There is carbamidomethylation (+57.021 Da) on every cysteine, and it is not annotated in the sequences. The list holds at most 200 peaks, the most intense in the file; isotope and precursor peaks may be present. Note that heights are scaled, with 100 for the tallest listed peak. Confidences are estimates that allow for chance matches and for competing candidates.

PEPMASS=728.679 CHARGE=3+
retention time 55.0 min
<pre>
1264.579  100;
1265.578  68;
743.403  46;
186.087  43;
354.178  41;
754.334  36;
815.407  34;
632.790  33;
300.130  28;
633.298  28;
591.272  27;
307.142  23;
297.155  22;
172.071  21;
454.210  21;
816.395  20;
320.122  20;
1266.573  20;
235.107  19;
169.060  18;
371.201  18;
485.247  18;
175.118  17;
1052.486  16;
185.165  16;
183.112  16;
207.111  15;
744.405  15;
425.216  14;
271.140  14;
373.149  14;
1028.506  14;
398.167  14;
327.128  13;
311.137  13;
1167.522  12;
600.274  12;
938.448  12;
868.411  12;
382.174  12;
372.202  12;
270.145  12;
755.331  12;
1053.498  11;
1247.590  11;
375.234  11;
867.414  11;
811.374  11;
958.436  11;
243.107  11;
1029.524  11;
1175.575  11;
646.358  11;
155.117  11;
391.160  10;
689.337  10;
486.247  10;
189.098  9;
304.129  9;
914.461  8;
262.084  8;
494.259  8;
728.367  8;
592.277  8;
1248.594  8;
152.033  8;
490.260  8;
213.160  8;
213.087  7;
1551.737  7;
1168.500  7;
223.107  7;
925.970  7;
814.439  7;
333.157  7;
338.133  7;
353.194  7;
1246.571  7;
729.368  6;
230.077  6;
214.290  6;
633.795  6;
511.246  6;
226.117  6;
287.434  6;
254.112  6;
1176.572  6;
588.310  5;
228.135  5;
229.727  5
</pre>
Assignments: int. GVA = 228.14 | b3+ = 243.11 | int. NGV = 271.14 | b4+ = 300.13 | y2+ = 307.14 | int. YSS-H2O = 320.12 | int. PDN = 327.13 | int. YSS = 338.13 | b5-NH3+ = 382.17 | int. PDNA = 398.17 | y3+ = 454.21 | int. AIYH = 485.25 | int. AIYH isotope = 486.25 | int. PDNAI = 511.25 | y4+ = 591.27 | y4+ isotope = 592.28 | y10++ = 632.79 | y10++ isotope = 633.30 | y10++ 2nd isotope = 633.80 | y11++ = 689.34 | y5+ = 754.33 | y5+ isotope = 755.33 | y6+ = 867.41 | y6+ isotope = 868.41 | y7+ = 938.45 | y8+ = 1052.49 | y8+ isotope = 1053.50 | y9+ = 1167.52 | b13+ = 1246.57 | y10+ = 1264.58 | y10+ isotope = 1265.58 | y10+ 2nd isotope = 1266.57 | y13+ = 1551.74
Peptide candidates:
1. GANGVAYSSLPDNAIYHFCK (confidence 99%)
Chemical formula: C97H142N26O30S
Monoisotopic mass: 2183.0106 Da
Bonds covered: 13 of 19
Protein: Pyruvate carboxylase (ASPBRDRAFT_127560, A0A1L9UI34)
Residues: 660-679

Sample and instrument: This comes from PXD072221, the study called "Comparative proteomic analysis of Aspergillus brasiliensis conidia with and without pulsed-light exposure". The sample derives from Aspergillus brasiliensis CBS 101740. Conditions of this sample: strain: CBS 101740; material: conidia; treatment: untreated control; dose: 0 J/cm2. Protease for the digest: trypsin. The instrument used was Q Exactive HF.